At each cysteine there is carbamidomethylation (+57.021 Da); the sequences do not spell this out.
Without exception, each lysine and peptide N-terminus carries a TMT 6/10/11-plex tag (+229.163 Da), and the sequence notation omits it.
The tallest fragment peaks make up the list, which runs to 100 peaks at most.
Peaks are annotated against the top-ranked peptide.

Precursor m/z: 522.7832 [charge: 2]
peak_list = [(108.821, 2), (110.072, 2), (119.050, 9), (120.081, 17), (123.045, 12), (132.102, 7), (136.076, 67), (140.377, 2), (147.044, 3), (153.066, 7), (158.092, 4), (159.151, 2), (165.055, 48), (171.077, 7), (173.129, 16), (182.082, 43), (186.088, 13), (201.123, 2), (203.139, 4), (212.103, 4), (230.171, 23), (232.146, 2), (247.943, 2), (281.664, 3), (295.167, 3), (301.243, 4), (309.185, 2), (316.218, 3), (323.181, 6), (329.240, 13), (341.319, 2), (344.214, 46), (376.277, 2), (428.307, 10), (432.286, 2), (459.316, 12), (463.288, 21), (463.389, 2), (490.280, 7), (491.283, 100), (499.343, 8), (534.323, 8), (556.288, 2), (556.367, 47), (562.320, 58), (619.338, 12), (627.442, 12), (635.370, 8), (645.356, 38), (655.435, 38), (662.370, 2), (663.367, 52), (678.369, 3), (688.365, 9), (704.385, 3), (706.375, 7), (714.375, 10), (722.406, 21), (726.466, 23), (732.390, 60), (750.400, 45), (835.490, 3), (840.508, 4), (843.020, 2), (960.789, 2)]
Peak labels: 120.081 is imm(F) | 136.076 is imm(Y) | 173.129 is int. SL-CO | 182.082 is y1 | 201.123 is int. SL | 230.171 is tag ion | 295.167 is y2 | 316.218 is a1 | 344.214 is b1 | 463.288 is a2 | 491.283 is b2 | 534.323 is a3 | 562.320 is b3 | 635.370 is a4 | 645.356 is b4-H2O | 663.367 is b4 | 722.406 is a5 | 732.390 is b5-H2O | 750.400 is b5
Likeliest peptide: NFATSLY [confident]
Chemical formula: C46[13C]4H74N9[15N]O14
Calculated monoisotopic mass: 1043.5491 Da
Matched intensity: 63%
From protein: Annexin A5 (ANXA5, P08758)
Neutral mass: 1043.552 Da
Cleavage: one end was not made by the enzyme
Order not shown by the fragments: none

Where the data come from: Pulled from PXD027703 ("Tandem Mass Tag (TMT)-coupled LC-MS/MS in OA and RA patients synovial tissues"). Species sampled: Homo sapiens. Sample details: run type: fraction series; material: synovial tissue; mixed groups: rheumatoid arthritis pools and osteoarthritis pools; extract: high pH reversed-phase peptide fraction. The peptides result from digestion with trypsin. Peptides were fragmented with HCD and the spectra were recorded on Q Exactive.